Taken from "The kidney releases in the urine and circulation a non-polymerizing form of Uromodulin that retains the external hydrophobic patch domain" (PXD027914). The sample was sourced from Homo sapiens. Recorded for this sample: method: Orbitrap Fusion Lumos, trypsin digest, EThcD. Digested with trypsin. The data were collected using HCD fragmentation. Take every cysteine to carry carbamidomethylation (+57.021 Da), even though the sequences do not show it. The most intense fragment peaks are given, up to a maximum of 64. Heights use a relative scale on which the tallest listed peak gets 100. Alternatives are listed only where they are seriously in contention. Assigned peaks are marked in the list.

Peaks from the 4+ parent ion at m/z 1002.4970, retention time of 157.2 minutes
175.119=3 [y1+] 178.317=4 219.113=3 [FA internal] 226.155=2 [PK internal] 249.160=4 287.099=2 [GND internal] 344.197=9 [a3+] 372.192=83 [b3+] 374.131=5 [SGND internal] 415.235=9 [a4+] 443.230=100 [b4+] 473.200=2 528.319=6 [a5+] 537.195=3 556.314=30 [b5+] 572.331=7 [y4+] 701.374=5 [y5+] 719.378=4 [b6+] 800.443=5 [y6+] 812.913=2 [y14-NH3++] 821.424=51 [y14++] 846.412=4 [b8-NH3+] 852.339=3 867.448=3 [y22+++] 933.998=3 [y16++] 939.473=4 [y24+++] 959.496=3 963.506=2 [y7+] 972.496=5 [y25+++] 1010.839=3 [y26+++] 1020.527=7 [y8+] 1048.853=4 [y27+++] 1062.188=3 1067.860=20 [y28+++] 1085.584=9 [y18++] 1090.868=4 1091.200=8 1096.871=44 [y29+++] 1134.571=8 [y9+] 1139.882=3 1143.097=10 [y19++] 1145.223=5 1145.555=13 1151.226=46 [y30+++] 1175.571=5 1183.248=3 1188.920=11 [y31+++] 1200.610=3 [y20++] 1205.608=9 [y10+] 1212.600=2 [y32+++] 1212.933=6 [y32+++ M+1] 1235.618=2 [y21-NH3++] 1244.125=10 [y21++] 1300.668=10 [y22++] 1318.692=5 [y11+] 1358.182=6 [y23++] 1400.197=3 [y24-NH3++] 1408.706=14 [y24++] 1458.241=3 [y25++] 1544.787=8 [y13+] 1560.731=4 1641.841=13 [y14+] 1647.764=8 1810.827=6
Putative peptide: [Gln->pyro-Glu]-QLFALYSGNDVTDISDDRFPKPPEIANGYVEHLFR (confidence 99%)
Cleavages seen: 27 of 34 | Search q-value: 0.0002 | Organism: Homo sapiens | Precursor neutral mass: 4005.959 Da | Order not fixed by the main ion series: Q1-F3, R18-F19, P20-K21, P23-E24, H32-F34